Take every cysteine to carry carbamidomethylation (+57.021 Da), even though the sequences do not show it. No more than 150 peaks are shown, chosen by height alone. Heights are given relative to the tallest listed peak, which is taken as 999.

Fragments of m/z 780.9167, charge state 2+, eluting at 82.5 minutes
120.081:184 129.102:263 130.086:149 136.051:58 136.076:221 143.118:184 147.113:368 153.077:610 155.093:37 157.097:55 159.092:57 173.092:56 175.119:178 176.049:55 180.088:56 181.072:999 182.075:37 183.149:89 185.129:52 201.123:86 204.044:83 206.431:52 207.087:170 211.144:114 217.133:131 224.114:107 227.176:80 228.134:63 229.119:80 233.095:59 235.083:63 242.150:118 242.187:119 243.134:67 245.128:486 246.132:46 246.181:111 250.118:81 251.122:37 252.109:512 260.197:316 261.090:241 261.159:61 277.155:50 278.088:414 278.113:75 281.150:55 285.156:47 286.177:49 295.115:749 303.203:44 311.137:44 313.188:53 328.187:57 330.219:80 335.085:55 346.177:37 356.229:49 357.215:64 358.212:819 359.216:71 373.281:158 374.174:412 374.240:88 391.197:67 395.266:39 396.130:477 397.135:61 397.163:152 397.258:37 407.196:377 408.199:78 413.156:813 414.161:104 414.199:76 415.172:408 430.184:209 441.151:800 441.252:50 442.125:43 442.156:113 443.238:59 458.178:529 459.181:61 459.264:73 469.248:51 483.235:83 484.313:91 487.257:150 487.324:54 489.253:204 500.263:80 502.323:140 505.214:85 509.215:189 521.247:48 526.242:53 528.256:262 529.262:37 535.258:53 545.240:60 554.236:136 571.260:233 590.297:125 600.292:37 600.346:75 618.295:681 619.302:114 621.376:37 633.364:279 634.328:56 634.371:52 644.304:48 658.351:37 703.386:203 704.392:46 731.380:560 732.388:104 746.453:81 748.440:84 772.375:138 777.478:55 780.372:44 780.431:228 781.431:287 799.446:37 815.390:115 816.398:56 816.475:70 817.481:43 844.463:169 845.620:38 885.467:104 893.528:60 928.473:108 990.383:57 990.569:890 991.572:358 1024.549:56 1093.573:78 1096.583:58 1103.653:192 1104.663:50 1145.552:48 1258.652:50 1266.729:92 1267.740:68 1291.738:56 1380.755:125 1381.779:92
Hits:
1. (carb)-HNYLPFIMELLK	confident
Modified residues: carbamylation on the N-terminus
Monoisotopic mass: 1559.8170 Da
Mass error: +1.2 ppm
From protein: Ubiquitin carboxyl-terminal hydrolase isozyme L5 (UCHL5, Q9Y5K5)
Residues: 290-301
Taxon: Homo sapiens
Observed mass: 1559.819 Da
Order not shown by the fragments: P5-F6
Labelled peaks:
m/z 120.081: immonium F
m/z 129.102: y1-H2O
m/z 130.086: y1-NH3
m/z 136.076: immonium Y
m/z 147.113: y1
m/z 153.077: a1
m/z 181.072: b1
m/z 182.075: b1 isotope
m/z 183.149: internal LP-CO
m/z 211.144: internal LP
m/z 217.133: internal PF-CO
m/z 227.176: internal LL
m/z 233.095: internal ME-CO
m/z 242.187: y2-H2O
m/z 243.134: internal EL
m/z 245.128: internal PF
m/z 246.132: internal PF isotope
m/z 250.118: internal NY-CO
m/z 260.197: y2
m/z 261.090: internal ME
m/z 261.159: internal FI
m/z 277.155: internal YL
m/z 278.088: b2-NH3
m/z 278.113: internal NY
m/z 295.115: b2
m/z 358.212: internal LPF
m/z 359.216: internal LPF isotope
m/z 373.281: y3
m/z 374.174: internal IME
m/z 391.197: internal NYL
m/z 430.184: a3
m/z 441.151: b3-NH3
m/z 442.156: b3-NH3 isotope
m/z 458.178: b3
m/z 459.181: b3 isotope
m/z 484.313: y4-H2O
m/z 487.257: internal IMEL
m/z 489.253: internal PFIM
m/z 502.323: y4
m/z 521.247: b8-H2O++
m/z 554.236: b4-NH3
m/z 571.260: b4
m/z 618.295: internal PFIME
m/z 619.302: internal PFIME isotope
m/z 633.364: y5
m/z 634.371: y5 isotope
m/z 731.380: internal PFIMEL
m/z 732.388: internal PFIMEL isotope
m/z 746.453: y6
m/z 815.390: b6
m/z 816.398: b6 isotope
m/z 928.473: b7
m/z 990.569: y8
m/z 991.572: y8 isotope
m/z 1103.653: y9
m/z 1104.663: y9 isotope
m/z 1380.755: y11

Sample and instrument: The sample was taken from Homo sapiens. Sample conditions: clinical group: histologically normal; time: adult; material: monocytes; extract: basic reversed-phase peptide fractionation; method: basic reversed-phase fractionation, LTQ Orbitrap Elite; fraction: 06. Cleavage enzyme: trypsin. Precursors were fragmented using HCD.